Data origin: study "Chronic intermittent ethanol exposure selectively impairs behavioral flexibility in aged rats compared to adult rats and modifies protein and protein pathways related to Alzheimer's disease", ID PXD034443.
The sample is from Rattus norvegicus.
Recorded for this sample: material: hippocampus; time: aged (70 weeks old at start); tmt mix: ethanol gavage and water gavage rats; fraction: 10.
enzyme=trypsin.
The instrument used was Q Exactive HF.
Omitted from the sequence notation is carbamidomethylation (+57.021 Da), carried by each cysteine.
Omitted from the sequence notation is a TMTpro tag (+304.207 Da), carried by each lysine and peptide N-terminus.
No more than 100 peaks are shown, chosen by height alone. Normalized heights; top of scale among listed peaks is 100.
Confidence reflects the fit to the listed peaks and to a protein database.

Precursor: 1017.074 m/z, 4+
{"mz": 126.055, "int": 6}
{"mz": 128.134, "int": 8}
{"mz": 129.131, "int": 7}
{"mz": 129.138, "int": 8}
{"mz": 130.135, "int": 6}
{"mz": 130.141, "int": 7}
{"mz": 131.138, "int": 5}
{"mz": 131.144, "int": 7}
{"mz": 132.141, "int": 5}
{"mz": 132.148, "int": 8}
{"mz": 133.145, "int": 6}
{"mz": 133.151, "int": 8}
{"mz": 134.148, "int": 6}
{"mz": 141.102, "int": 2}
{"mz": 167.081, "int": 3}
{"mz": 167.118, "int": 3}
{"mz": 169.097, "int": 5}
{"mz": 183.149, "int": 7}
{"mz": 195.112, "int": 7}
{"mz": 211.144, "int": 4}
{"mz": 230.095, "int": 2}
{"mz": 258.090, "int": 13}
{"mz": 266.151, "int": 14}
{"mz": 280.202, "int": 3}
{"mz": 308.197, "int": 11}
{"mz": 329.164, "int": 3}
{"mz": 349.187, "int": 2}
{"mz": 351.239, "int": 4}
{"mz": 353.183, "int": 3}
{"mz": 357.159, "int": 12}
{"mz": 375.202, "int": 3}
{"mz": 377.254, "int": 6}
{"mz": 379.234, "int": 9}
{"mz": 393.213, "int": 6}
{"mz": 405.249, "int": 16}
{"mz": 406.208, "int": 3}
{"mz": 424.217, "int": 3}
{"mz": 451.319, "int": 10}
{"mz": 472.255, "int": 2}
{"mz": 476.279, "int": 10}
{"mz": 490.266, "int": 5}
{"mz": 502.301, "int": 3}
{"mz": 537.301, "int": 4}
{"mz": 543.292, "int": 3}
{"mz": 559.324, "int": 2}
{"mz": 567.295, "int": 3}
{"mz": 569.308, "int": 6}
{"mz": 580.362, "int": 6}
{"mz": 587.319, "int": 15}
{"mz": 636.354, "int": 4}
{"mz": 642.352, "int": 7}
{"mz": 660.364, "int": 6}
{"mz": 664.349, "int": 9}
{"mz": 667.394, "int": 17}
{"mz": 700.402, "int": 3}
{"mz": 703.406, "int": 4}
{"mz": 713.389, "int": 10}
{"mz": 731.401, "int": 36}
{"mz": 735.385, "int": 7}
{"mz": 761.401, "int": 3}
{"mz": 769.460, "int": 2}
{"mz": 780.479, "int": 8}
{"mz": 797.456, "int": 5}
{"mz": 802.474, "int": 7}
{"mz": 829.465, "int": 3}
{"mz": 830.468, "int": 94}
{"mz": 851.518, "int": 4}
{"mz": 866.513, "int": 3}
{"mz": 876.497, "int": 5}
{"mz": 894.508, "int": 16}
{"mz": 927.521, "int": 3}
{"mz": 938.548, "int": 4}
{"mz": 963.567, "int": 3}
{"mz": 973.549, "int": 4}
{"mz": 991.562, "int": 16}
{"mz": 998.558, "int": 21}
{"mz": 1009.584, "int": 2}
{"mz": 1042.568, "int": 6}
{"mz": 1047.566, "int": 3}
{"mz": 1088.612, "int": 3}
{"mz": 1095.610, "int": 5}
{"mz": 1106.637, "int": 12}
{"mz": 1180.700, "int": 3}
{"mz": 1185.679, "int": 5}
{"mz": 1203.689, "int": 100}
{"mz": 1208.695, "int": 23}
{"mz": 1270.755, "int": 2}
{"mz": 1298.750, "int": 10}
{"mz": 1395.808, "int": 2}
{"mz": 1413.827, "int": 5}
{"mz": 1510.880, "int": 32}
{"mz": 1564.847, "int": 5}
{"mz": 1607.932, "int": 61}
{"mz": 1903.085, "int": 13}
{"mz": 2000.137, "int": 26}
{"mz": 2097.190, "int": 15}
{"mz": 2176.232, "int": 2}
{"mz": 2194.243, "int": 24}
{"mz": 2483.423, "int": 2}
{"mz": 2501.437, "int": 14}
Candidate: GNPSAVPAPIPCVPPLPPPPPTPPPLPPASALSEK (confidence 0.99)
PTMs: only the fixed ones
Chemical formula: C177[13C]14H304N40[15N]4O50S
Bonds covered: 25 of 34
Protein: WAS/WASL-interacting protein family member 3 (Wipf3, Q9Z0G8)
Location: 216-250
Measured neutral mass: 4064.267 Da
Stretches of unproven order: G1-N2, P3-S4, P11-V13, P14-L16, P20-T22, P25-L26
Fragment ions: 451.319 = y1, 580.362 = y2, 667.394 = y3, 780.479 = y4, 851.518 = y5, 938.548 = y6, 1009.584 = y7, 1106.637 = y8, 1203.689 = y9, 1413.827 = y11, 1510.880 = y12, 1607.932 = y13, 1903.085 = y16, 2000.137 = y17, 2097.190 = y18, 2194.243 = y19, 2501.437 = y22, 476.279 = b2, 660.364 = b4, 731.401 = b5, 830.468 = b6, 927.521 = b7, 998.558 = b8, 1095.610 = b9, 1208.695 = b10, 1564.847 = b13, 1185.679 = y9-H2O, 1395.808 = y11-H2O, 894.508 = y15-H2O++, 2176.232 = y19-H2O, 2483.423 = y22-H2O, 642.352 = b4-H2O, 713.389 = b5-H2O, 703.406 = a5, 802.474 = a6, 1180.700 = a10, 141.102 = int(PA-CO), 167.118 = int(PP-CO), 169.097 = int(PA), 183.149 = int(PI-CO), 195.112 = int(PP), 211.144 = int(PI), 230.095 = int(PC-CO), 258.090 = int(PC), 266.151 = int(PAP), 308.197 = int(PIP), 353.183 = int(PPAS), 357.159 = int(PCV), 379.234 = int(PAPI), 393.213 = int(PPPT), 405.249 = int(PPLP), 424.217 = int(PPASA), 490.266 = int(PPPPT), 502.301 = int(PPLPP), 537.301 = int(PPASAL), 567.295 = int(PIPCV), 587.319 = int(PPPPPT), 664.349 = int(PIPCVP), 128.134 = reporter ion, 129.131 = reporter ion, 129.138 = reporter ion, 130.135 = reporter ion, 130.141 = reporter ion, 131.138 = reporter ion, 131.144 = reporter ion, 132.141 = reporter ion, 132.148 = reporter ion, 133.145 = reporter ion, 133.151 = reporter ion, 134.148 = reporter ion